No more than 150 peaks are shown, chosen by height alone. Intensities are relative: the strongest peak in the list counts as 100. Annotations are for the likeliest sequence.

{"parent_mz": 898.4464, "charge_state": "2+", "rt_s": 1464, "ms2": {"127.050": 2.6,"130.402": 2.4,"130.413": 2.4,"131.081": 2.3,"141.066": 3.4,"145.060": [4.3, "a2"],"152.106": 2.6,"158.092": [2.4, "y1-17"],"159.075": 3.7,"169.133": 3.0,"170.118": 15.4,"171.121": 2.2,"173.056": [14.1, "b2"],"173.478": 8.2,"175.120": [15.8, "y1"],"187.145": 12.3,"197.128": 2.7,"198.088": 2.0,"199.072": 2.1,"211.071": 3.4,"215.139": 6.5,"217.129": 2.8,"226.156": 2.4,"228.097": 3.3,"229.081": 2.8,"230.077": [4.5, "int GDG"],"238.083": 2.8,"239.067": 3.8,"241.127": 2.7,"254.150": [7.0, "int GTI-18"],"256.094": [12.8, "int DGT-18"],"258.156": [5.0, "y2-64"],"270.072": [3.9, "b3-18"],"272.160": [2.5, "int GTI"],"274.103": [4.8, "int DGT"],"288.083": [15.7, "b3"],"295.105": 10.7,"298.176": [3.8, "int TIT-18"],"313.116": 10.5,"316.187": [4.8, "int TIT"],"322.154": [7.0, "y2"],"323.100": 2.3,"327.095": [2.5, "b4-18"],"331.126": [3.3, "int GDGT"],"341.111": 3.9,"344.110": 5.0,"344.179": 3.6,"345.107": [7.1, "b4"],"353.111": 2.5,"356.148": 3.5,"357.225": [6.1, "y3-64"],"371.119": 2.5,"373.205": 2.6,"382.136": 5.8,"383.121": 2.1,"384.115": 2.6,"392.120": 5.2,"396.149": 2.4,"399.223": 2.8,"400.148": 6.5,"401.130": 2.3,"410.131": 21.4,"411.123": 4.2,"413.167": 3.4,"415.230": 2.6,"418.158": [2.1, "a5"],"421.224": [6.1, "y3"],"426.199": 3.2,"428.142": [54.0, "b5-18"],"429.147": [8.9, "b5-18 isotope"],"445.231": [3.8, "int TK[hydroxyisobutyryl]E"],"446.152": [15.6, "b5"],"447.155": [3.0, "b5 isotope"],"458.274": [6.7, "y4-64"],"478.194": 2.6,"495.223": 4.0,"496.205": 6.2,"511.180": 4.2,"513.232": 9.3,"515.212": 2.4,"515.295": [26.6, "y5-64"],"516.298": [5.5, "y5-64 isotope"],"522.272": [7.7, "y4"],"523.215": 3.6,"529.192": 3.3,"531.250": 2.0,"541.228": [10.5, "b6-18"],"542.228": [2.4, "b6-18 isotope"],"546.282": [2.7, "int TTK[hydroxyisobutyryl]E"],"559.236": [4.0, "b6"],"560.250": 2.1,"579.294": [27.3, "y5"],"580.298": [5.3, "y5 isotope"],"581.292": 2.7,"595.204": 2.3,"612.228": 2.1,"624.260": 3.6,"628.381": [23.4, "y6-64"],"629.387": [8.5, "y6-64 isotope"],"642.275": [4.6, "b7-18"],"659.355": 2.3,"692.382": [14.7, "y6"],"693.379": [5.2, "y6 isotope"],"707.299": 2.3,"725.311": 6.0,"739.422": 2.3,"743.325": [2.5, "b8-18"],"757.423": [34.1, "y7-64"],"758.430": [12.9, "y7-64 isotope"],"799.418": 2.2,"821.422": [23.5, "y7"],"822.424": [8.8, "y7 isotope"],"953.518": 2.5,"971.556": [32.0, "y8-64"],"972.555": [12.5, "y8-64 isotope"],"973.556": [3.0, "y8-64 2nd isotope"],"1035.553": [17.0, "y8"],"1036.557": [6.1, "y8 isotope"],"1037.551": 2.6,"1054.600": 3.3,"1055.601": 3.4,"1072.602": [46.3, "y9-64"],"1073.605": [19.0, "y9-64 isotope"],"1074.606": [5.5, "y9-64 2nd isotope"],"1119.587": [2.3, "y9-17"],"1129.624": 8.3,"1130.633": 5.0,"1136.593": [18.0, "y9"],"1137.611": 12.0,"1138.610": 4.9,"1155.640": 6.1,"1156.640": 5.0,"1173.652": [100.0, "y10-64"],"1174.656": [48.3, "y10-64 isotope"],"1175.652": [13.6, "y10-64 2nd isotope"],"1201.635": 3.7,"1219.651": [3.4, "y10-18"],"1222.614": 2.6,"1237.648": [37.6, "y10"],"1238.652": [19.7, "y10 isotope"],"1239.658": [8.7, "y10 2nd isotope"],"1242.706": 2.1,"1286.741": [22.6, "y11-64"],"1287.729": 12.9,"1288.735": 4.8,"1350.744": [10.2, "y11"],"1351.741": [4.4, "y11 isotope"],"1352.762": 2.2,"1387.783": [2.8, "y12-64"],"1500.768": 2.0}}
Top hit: DGDGTITTK[hydroxyisobutyryl]ELGTVM[Oxidation]R
Confidence: very likely, 90%
Elemental formula: C73H126N20O30S; Monoisotopic mass: 1794.8669 Da; Share of listed intensity explained: 71%; Backbone bonds with an ion: 14 of 15; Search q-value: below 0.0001

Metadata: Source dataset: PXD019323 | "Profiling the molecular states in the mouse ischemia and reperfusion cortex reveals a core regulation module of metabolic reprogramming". Origin (species): Mus musculus. The protein sample was treated with trypsin for digestion. Acquisition details: instrument Q Exactive Plus, fragmentation HCD.